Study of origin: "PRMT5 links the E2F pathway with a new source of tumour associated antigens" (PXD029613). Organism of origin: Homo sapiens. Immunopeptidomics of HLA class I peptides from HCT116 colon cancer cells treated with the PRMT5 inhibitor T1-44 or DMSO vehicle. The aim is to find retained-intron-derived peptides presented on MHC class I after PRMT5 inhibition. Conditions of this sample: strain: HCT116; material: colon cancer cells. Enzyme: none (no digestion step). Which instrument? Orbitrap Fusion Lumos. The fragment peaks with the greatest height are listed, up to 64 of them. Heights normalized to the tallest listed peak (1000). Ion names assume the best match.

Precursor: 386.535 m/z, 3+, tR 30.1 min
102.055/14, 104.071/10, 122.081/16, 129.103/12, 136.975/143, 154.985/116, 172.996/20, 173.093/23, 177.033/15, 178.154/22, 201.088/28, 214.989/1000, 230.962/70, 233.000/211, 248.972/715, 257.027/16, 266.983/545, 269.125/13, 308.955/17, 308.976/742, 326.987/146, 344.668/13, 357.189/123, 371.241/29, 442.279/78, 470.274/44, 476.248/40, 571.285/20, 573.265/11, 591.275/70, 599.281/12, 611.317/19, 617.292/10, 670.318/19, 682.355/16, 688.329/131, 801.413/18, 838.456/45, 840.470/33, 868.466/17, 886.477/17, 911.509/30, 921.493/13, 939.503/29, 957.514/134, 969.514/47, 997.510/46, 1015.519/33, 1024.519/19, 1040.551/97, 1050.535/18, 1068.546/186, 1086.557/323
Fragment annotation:
m/z 102.06: immonium E
m/z 173.09: a2
m/z 201.09: b2
m/z 344.67: y6(2+)
m/z 357.19: b3
m/z 442.28: a4
m/z 470.27: b4
m/z 476.25: y4
m/z 573.27: y5-H2O
m/z 591.28: y5
m/z 599.28: PDRTE internal
m/z 670.32: y6-H2O
m/z 682.36: b6
m/z 688.33: y6
m/z 801.41: y7
m/z 838.46: b7
m/z 911.51: a8
m/z 921.49: b8-H2O
m/z 939.50: b8
m/z 957.51: y8
m/z 1040.55: a9
m/z 1050.54: b9-H2O
m/z 1068.55: b9
m/z 1086.56: y9
Likeliest peptide: AERLPDRTEA
Posterior probability: 99%
Modified residues: none
Theoretical neutral mass: 1156.5836 Da
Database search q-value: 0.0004
Taxon: Homo sapiens
Precursor neutral mass: 1156.583 Da
Order taken from the database: none